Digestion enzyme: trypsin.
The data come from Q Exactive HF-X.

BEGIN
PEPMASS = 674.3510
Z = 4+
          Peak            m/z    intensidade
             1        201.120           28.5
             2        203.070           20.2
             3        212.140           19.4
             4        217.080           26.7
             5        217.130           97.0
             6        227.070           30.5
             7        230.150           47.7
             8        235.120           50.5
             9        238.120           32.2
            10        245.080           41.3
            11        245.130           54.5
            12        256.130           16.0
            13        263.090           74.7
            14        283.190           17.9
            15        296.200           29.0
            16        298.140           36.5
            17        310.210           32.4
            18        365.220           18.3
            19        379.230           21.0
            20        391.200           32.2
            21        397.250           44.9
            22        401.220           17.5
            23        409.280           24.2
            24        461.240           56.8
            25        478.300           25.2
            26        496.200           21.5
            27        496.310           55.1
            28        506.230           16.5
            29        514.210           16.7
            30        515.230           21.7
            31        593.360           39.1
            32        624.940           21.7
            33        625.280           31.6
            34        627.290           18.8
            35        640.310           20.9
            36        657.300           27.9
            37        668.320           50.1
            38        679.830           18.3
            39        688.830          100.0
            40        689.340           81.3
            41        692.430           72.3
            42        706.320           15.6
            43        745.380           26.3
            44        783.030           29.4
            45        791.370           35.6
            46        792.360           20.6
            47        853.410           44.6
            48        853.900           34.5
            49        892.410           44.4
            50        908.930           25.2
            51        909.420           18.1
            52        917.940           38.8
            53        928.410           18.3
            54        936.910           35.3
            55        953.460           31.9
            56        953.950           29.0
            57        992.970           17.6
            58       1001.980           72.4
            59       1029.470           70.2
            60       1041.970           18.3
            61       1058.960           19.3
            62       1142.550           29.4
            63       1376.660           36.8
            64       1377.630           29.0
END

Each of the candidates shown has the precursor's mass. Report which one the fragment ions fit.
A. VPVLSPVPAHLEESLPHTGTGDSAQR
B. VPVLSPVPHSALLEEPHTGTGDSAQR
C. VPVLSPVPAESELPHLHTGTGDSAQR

Candidate C: VPVLSPVPAESELPHLHTGTGDSAQR. Looking at matched b and y ions, we get 15 for A, 14 for B and 20 for C.

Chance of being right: 98%
Peak labels: [(461.240, "y4"), (791.370, "y8"), (892.410, "y9"), (1029.470, "y10"), (515.230, "y10^2"), (1142.550, "y11"), (640.310, "y12^2"), (1376.660, "y13"), (688.830, "y13^2"), (745.380, "y14^2"), (853.410, "y16^2"), (917.940, "y17^2"), (953.460, "y18^2"), (1001.980, "y19^2"), (668.320, "y19^3"), (296.200, "b3"), (409.280, "b4"), (496.310, "b5"), (593.360, "b6"), (692.430, "b7"), (506.230, "y10-H2O^2"), (679.830, "y13-H2O^2"), (908.930, "y17-H2O^2"), (909.420, "y17-NH3^2"), (992.970, "y19-H2O^2"), (478.300, "b5-H2O"), (217.080, "int ES"), (235.120, "int PH"), (298.140, "int PAE"), (310.210, "int PVL"), (365.220, "int PVPA"), (514.210, "int PAESE")]